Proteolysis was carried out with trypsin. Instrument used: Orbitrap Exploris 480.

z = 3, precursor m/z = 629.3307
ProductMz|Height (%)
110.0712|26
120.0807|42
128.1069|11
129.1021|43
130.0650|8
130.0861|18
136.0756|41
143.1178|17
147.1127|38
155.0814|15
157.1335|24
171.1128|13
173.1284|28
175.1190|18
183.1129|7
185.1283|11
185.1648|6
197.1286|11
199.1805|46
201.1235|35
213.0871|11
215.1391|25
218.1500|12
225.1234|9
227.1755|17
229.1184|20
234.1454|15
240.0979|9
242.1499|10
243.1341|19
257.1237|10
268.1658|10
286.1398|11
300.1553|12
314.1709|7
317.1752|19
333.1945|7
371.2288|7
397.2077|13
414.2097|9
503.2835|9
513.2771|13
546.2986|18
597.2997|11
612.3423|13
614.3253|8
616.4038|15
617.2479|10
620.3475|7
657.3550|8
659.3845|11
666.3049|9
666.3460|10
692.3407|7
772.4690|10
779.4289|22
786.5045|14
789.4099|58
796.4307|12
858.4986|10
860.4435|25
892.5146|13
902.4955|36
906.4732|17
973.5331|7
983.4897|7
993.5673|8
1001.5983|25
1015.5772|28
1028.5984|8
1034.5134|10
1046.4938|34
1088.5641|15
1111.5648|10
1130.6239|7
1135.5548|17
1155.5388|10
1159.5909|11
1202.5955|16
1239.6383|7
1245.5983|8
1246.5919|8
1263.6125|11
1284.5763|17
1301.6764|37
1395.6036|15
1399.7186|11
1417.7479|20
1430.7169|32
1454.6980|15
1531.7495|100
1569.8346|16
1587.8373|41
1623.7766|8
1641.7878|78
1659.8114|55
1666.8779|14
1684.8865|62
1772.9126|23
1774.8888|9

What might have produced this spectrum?
ILQTEVRPPWGPDYSK - 0.99

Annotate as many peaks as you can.
147.11 (y1), 234.15 (y2), 397.21 (y3), 666.30 (y6), 1046.49 (y9), 1202.60 (y10), 1301.68 (y11), 1430.72 (y12), 1531.75 (y13), 1659.81 (y14), 1772.91 (y15), 227.18 (b2), 129.10 (y1-H2O), 130.09 (y1-NH3), 1641.79 (y14-H2O), 199.18 (a2), 136.08 (immonium Y)
Probably co-isolated: VTPGIASEHTLLYGVEAK (3+, m/z 629.01): 201.12 (b2), 218.15 (y2), 503.28 (y5), 666.35 (y6), 779.43 (y7), 892.51 (y8), 993.57 (y9), 1130.62 (y10), 1587.84 (y15), 1684.89 (y16)